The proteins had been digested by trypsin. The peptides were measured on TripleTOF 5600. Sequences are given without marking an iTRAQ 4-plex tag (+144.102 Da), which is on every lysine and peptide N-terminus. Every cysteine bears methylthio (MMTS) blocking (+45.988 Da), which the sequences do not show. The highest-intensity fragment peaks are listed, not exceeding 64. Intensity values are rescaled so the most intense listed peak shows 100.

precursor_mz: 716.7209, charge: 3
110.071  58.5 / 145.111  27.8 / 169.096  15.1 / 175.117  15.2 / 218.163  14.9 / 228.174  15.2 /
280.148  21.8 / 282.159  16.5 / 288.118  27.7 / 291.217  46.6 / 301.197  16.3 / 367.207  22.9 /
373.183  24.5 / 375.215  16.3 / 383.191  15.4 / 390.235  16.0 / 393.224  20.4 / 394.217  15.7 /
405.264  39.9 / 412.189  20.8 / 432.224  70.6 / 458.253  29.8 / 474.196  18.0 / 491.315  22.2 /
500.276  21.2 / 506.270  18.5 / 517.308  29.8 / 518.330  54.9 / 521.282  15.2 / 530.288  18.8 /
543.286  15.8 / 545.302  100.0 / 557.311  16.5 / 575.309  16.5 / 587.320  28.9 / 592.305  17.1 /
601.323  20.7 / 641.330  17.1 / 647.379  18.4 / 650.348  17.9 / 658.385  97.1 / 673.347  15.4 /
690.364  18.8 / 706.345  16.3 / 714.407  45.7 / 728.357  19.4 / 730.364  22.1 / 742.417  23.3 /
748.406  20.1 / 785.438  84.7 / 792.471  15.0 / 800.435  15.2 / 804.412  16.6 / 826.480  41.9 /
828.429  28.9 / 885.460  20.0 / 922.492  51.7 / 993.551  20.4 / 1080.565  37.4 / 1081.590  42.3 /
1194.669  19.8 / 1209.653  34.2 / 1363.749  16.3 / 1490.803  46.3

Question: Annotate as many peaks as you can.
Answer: 545.30: b4, 658.39: b5, 785.44: y7, 432.22: b3, 110.07: immonium H, 922.49: y8, 1490.80: y14, 714.41: y6, 826.48: b7, 1080.57: y10, 517.31: a4, 288.12: internal ESA, 601.32: y5, 393.22: y3, 993.55: y9, 530.29: y4, 375.22: y3-H2O, 1363.75: b12, 175.12: y1, 169.10: internal PA, 218.16: a1

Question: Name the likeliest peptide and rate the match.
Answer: TEGIIPALESAHALAHAFR
Confidence: 99%
Alternatives: n/a

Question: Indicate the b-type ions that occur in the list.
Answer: b3, b4, b5, b7 and b12.

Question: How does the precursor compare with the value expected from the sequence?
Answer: By calculation the m/z is 716.7276, which means an error of -9.3 ppm.